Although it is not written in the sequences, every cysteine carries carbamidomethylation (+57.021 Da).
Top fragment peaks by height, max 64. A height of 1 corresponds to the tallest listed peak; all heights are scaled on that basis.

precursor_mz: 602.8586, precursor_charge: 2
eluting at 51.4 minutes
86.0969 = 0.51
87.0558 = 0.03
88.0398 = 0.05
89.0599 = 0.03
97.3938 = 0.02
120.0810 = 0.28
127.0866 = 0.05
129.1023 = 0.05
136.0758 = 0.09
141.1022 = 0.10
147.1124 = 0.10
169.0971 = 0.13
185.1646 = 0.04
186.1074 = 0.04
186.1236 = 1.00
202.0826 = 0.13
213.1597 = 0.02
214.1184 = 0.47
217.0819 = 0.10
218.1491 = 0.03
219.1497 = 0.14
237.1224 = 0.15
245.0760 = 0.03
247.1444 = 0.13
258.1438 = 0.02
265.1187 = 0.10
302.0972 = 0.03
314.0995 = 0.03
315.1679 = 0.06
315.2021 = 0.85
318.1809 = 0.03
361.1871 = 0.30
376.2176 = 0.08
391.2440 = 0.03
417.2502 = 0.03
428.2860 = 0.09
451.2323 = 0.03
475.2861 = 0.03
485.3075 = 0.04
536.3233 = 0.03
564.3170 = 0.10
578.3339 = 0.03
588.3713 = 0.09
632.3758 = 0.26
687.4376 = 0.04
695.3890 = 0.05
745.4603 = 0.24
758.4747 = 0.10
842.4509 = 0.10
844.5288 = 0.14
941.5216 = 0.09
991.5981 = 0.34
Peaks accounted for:
* 147.11 = y1 +K
* 218.15 = y2 +A
* 315.20 = y3 +P
* 428.29 = y4 +I
* 632.38 = y6 +GF
* 745.46 = y7 +L
* 844.53 = y8 +V
* 991.60 = y9 +F
* 214.12 = b2 +NV
* 361.19 = b3 +F
* 129.10 = y1-H2O
* 87.06 = a1
* 186.12 = a2
* 141.10 = internal PA-CO
* 169.10 = internal PA
* 185.16 = internal VL-CO
* 213.16 = internal VL
* 219.15 = internal VF-CO
* 247.14 = internal VF
* 318.18 = internal LGF
* 417.25 = internal FVLG
* 86.10 = imm(L/I)
* 120.08 = imm(F)
Suggested sequence: NVFVLGFIPAK (99%)
Modified residues: none | Molecular formula: C60H93N13O13 | Monoisotopic mass: 1203.7016 Da | Mass error: +0.9 ppm | Matched intensity: 75% | Bonds covered: 8 of 10 | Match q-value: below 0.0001 | Protein match: DNA helicase (NEZAVI_LOCUS15755, A0A9P0HUA8) | Location: 83-93 | Organism: Nezara viridula | Order not shown by the fragments: N1-V2, G6-F7
Likely co-fragmented peptide: DEDSSVADDIAVLVTQK (3+, m/z 602.30): b2 245.08, y3 376.22, y4 475.29, y5 588.37, y6 687.44, y7 758.47

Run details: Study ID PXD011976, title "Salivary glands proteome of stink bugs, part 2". Taxon: Nezara viridula. Cleaved with trypsin. MS instrument: Q Exactive Plus.